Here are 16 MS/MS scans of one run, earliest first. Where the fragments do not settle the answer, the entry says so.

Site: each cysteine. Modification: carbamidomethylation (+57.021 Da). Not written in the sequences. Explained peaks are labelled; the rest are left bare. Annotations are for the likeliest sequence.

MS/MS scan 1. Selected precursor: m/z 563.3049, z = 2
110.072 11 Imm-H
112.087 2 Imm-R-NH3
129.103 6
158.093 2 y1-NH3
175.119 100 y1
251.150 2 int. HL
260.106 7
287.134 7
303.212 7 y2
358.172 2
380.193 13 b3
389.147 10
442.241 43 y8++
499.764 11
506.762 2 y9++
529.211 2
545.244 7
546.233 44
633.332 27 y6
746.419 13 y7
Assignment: IEHLSGGEKR 99%
Modified residues: none
Share of listed intensity explained: 70%
Species: Pseudomonas putida
Stretches of unproven order: S5-E8

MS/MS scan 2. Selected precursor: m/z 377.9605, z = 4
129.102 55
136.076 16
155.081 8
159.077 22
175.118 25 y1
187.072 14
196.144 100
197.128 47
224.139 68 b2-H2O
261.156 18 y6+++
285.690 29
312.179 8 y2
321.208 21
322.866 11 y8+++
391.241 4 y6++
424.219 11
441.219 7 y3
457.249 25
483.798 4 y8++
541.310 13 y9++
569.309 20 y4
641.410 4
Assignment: QLDADGKVIKEHR 50%; QLDADGKVLKEHR 50%

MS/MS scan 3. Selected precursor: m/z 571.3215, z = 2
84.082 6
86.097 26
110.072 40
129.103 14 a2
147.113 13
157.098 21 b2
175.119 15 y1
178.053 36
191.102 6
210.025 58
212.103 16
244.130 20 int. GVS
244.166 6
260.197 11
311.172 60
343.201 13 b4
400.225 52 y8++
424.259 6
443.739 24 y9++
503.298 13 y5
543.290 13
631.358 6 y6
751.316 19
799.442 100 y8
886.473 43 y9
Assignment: VGVSPAQGTVAR 99%
Modified residues: none
Share of listed intensity explained: 50%
Species: Pseudomonas putida
Stretches of unproven order: V1-G2, P5-A6, G8-A11

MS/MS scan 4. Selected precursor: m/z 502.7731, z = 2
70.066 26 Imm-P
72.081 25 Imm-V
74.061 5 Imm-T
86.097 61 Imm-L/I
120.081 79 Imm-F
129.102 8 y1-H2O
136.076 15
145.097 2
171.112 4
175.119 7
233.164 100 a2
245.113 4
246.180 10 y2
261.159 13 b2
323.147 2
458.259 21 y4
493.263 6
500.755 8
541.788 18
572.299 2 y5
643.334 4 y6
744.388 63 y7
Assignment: FITANPDVK 99%
Modified residues: none
Share of listed intensity explained: 86%
Species: Pseudomonas putida
Stretches of unproven order: F1-I2, P6-D7, V8-K9

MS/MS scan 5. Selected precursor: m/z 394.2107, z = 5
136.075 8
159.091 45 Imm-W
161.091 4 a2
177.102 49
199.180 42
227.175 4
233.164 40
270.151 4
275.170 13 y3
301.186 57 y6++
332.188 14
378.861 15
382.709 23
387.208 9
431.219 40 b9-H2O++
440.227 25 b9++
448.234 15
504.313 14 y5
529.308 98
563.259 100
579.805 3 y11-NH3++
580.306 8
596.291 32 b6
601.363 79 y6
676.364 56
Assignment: TSGGRHPVSPWGFPTKGAK 90%
Modified residues: none
Share of listed intensity explained: 39%
Species: Pseudomonas putida
Stretches of unproven order: T1-H6, P7-S9, P10-F13, T15-K16, G17-K19

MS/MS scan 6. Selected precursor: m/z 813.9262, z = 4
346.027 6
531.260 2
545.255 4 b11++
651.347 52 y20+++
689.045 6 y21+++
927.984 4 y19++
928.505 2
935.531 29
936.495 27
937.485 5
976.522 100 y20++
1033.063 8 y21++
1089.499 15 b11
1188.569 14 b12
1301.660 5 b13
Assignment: SEEESKTAGGIVLPGSAAEKPNRGEVVAVGTGR 60%

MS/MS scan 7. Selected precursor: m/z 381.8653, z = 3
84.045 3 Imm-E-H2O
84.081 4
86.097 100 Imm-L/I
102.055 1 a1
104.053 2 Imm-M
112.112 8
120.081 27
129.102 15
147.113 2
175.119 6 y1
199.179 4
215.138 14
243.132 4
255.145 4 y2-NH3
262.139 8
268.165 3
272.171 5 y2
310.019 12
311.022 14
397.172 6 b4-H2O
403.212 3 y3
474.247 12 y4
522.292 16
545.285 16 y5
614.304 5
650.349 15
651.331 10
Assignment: EAVDAIAAMPR 99%
Modified residues: none
Share of listed intensity explained: 50%
Species: Pseudomonas putida
Stretches of unproven order: E1-I6

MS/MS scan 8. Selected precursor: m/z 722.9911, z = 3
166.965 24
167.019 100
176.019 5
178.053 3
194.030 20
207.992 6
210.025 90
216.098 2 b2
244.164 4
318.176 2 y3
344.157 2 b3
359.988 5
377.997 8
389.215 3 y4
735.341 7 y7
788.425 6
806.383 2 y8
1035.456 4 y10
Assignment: TNQPVMDQAFDNASCVAGNK 90%
Modified residues: only the fixed ones
Share of listed intensity explained: 7%
Species: Pseudomonas putida
Stretches of unproven order: T1-N2, P4-F10, D11-N12, S14-V16, G18-K20

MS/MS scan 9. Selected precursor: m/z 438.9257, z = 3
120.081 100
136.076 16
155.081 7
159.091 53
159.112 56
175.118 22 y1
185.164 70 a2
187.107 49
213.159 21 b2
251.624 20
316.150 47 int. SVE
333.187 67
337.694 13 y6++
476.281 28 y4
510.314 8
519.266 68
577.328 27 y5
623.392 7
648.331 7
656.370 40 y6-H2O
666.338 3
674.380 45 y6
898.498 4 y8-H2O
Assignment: LVSVELPTTISR 90%
Modified residues: none
Share of listed intensity explained: 41%
Species: Pseudomonas putida
Stretches of unproven order: L1-V2, S3-L6, T9-S11

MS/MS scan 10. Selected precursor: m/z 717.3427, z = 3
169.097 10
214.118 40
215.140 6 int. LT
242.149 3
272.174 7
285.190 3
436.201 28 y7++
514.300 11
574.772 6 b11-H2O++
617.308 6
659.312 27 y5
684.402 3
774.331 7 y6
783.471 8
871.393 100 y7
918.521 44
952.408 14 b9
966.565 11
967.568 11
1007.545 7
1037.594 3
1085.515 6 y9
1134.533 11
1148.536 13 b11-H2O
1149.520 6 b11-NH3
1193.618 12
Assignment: VQTEHNGDALTLPDYFSSR 90%
Modified residues: none
Share of listed intensity explained: 53%
Species: Pseudomonas putida
Stretches of unproven order: V1-A9, T11-L12, Y15-R19

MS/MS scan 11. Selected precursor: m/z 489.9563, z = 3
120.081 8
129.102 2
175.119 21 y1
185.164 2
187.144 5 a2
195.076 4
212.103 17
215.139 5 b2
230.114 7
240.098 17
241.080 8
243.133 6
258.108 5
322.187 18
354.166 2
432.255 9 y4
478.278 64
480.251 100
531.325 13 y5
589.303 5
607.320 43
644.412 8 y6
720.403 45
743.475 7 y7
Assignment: TLANDPIVIVSAVR 85%; TIANDPIVIVSAVR 5%
Modified residues: none
Share of listed intensity explained: 16%
Species: Pseudomonas putida
Stretches of unproven order: T1-L2, A3-I7, S11-V13

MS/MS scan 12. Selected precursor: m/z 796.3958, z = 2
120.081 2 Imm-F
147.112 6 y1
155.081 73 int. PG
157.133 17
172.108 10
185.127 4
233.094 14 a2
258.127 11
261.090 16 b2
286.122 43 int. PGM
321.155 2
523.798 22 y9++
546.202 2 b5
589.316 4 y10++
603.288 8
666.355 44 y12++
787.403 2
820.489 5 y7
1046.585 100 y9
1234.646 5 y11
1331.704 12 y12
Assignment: MEPGMPESFNVLIK 90%
Modified residues: none
Share of listed intensity explained: 86%
Species: Pseudomonas putida
Stretches of unproven order: M1-E2, P6-E7, S8-I13

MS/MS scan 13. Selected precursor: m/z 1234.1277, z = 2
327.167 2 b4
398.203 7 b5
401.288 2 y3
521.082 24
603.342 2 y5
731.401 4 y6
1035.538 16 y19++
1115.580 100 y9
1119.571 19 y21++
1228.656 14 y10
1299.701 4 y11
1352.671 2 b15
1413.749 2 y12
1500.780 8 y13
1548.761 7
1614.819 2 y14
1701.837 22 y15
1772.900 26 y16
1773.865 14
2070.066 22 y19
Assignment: SAAPAPSIASNSNALPTWQSDLLR 99%
Modified residues: none
Share of listed intensity explained: 85%
Species: Pseudomonas putida
Stretches of unproven order: S1-A3, P6-I8, P16-W18, S20-D21, L22-R24

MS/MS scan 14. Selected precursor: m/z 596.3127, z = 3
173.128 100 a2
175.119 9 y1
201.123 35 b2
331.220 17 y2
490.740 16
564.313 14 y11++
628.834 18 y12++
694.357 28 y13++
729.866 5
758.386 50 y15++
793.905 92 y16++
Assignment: SLAGAMEAGIAQLGADRR 90%
Modified residues: none
Share of listed intensity explained: 94%
Species: Pseudomonas putida
Stretches of unproven order: S1-L2, G4-A5, A8-D16

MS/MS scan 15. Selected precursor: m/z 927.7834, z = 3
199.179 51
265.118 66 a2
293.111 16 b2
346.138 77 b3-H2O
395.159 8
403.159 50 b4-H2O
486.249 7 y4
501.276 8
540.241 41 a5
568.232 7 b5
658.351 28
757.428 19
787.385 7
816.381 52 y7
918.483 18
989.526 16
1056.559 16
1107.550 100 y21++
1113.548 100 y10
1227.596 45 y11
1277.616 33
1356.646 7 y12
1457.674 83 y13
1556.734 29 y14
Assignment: EYAGFPVGGSFLVTENPTVAMQHMAK 90%
Modified residues: none
Share of listed intensity explained: 77%
Species: Pseudomonas putida
Stretches of unproven order: E1-Y2, A3-F5, P6-L12, P17-V19, A20-Q22, H23-K26

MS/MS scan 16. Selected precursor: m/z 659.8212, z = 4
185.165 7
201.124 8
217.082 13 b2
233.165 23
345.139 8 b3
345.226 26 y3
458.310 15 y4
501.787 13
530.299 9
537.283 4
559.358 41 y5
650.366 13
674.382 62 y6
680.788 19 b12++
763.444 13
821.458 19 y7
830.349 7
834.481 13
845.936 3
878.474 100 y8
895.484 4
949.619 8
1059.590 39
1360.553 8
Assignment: TDQWDAGRLDSDLEGVGFDTLAVR 90%
Modified residues: none
Share of listed intensity explained: 64%
Species: Pseudomonas putida
Stretches of unproven order: T1-D2, W4-D12, L13-V16, A22-R24
Apparently also in the isolation window: FLGPAALLQAYR, 2+, precursor 660.38. Ions: 537.28 = y4 | 650.37 = y5 | 763.44 = y6 | 834.48 = y7 | 1059.59 = y10

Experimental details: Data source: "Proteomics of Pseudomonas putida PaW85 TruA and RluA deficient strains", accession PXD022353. The sample was obtained from Pseudomonas putida KT2440. Recorded for this sample: strain: PaW85 (KT2440 isogenic); material: whole cells; genotype: rluA deletion; medium: M9 glucose + casamino acids; time: mid-log phase. Digest: trypsin. Instrument of acquisition: LTQ Orbitrap XL.